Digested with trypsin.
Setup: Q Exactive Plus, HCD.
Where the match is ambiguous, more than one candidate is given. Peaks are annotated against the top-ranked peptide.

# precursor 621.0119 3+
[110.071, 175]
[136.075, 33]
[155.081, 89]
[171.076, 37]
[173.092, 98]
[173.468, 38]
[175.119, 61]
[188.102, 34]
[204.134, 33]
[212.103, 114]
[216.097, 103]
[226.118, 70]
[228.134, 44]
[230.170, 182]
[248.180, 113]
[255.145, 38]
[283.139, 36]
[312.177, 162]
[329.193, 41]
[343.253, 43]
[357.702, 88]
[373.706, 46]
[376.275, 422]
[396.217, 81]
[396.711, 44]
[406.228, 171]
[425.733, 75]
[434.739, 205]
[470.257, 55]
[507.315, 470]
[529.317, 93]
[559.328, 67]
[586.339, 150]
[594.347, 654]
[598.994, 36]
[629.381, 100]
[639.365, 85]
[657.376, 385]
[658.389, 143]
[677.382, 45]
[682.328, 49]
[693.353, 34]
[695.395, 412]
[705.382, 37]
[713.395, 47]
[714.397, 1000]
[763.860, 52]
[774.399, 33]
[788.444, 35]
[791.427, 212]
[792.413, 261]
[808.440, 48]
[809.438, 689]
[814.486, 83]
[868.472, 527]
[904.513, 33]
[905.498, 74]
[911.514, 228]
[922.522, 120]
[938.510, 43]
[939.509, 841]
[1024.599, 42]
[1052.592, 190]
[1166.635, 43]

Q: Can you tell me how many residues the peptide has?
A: The peptide is 15 residues long.

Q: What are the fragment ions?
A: 376.275 -> y1 +K(tmt) | 507.315 -> y2 +M | 594.347 -> y3 +S | 695.395 -> y4 +T | 809.438 -> y5 +N | 922.522 -> y6 +I | 343.253 -> b1 +(tmt)-L | 529.317 -> b3 +GE | 586.339 -> b4 +G | 657.376 -> b5 +A | 714.397 -> b6 +G | 868.472 -> b8 +PG | 939.509 -> b9 +A | 1052.592 -> b10 +I | 1166.635 -> b11 +N | 677.382 -> y4-H2O | 791.427 -> y5-H2O | 792.413 -> y5-NH3 | 396.217 -> y5-H2O++ | 396.711 -> y5-NH3++ | 904.513 -> y6-H2O | 905.498 -> y6-NH3 | 639.365 -> b5-H2O | 629.381 -> a5 | 911.514 -> a9 | 1024.599 -> a10 | 155.081 -> internal-GP | 188.102 -> internal-NT-CO | 212.103 -> internal-GPG | 216.097 -> internal-NT | 226.118 -> internal-AGP | 228.134 -> internal-IN | 283.139 -> internal-GAGP | 230.170 -> whole tag

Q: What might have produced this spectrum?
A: (tmt)-LGEGAGPGAINTSMK(tmt)
Posterior probability: 0.99

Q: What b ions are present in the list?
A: b1, b3, b4, b5, b6, b8, b9, b10 and b11.

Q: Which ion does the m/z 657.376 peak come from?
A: m/z 657.376 is b5: the first 5 residues (LGEGA), charge 1+.

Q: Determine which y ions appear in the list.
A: y1, y2, y3, y4, y5 and y6.